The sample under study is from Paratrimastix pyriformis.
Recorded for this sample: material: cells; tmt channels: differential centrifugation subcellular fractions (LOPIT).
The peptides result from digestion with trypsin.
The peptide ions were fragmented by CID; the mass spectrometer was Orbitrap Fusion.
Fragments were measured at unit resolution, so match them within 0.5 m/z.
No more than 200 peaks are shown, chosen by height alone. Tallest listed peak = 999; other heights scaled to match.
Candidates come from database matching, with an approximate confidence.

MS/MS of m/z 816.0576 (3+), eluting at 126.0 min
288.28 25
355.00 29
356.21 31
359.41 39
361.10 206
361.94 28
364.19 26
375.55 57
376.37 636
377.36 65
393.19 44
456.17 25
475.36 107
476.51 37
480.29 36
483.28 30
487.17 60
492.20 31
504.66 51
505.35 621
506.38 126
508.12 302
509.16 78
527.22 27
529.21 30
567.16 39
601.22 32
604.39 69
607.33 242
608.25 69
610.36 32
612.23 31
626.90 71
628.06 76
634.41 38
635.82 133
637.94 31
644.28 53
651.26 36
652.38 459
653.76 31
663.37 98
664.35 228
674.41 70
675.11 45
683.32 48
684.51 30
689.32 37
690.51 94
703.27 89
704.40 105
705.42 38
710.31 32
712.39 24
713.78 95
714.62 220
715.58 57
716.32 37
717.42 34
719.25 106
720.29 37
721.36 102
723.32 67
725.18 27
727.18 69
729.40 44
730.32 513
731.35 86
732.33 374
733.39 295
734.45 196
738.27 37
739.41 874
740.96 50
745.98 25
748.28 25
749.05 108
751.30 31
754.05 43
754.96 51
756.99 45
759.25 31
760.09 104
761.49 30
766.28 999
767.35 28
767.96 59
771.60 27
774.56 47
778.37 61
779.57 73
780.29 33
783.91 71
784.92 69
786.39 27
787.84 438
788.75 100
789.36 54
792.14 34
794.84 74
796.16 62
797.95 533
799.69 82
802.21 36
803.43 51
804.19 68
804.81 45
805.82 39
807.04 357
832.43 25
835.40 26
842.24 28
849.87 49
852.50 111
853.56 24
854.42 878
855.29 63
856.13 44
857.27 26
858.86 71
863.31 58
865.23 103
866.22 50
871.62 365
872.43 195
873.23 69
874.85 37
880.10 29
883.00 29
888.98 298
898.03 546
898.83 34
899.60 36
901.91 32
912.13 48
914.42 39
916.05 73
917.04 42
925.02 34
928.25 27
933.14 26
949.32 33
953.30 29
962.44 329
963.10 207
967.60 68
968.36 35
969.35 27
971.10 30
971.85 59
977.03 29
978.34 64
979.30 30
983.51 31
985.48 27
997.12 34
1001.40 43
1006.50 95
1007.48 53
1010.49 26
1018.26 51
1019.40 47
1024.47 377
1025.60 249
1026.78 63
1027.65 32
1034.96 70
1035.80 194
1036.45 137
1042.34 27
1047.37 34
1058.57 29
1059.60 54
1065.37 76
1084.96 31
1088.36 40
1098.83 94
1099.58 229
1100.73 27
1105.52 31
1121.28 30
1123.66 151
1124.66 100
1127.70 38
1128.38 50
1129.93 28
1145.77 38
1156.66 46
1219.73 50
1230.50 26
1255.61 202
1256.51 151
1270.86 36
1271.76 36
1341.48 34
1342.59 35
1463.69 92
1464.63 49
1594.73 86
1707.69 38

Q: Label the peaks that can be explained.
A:
mz,ion
376.37,y1
505.35,y2
652.38,y3
739.41,y4
852.50,y5
393.19,b1
480.29,b2
730.32,b4
914.42,b6
1001.40,b7
1463.69,b11
732.33,b11++
1594.73,b12
797.95,b12++
1707.69,b13
854.42,b13++
898.03,b14++
1035.80,b16++
634.41,y3-H2O
721.36,y4-H2O
712.39,b4-H2O
888.98,b14-H2O++
962.44,b15-H2O++
377.36,y1 13C
506.38,y2 13C
731.35,b4 13C
853.56,y5 13C
1464.63,b11 13C

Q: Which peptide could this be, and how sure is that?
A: [+229.1629]-YSSYPSSSMEDMISFEK[+229.1629] (secure, 99%)

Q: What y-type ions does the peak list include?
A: y1, y2, y3, y4 and y5.

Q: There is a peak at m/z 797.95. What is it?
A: At m/z 797.95 the ion is b12++, which denotes the first 12 residues (YSSYPSSSMEDM), charge 2+.